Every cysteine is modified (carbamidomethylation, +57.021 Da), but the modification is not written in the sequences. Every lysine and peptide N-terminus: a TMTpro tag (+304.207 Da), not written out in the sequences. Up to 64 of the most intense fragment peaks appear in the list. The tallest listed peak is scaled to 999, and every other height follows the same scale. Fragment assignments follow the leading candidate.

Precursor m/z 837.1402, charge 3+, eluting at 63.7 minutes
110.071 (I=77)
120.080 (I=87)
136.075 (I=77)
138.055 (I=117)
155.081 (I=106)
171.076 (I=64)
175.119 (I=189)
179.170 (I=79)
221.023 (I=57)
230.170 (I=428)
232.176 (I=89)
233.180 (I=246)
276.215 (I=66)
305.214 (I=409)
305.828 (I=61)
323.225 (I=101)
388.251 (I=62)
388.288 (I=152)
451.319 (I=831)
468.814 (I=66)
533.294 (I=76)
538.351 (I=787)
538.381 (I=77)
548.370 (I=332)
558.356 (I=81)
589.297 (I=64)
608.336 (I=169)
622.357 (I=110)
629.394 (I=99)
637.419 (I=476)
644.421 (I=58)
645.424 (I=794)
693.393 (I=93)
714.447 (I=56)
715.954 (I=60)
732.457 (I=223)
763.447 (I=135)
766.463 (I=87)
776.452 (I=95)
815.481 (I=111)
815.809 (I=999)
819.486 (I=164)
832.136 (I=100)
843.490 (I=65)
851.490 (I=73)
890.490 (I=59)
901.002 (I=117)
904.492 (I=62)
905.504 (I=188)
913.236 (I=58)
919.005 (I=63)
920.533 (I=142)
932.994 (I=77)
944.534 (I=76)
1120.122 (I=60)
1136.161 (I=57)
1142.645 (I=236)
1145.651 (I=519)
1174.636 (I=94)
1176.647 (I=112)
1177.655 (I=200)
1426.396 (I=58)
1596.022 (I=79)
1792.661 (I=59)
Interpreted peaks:
ion	m/z
y1 +K	451.319
y2 +P	548.370
y3 +P	645.424
y4 +S	732.457
y6 +ST	920.533
y12 2+	944.534
b3 +M[Oxidation]GL	622.357
b4 +A	693.393
b12 2+	932.994
y4-H2O	714.447
y5-H2O	815.481
b3-CH4SO	558.356
b4-CH4SO	629.394
b6-CH4SO	905.504
precursor-CH4SO 3+	815.809
immonium F	120.080
whole tag	305.214
Top hit: M[Oxidation]GLAFESTKSTSPPK (confidence 0.98)
PTMs: oxidation on M1; Matched intensity: 43%; Bonds covered: 7 of 14; Protein: Apolipoprotein B-100 (APOB, P04114); Protein positions: 306-320; Neutral mass: 2508.399 Da; Stretches of unproven order: M1-L3, F5-K9, S10-T11

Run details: This sample is of Homo sapiens origin. The proteins underwent trypsin digestion. Acquisition: HCD on Orbitrap Exploris 480.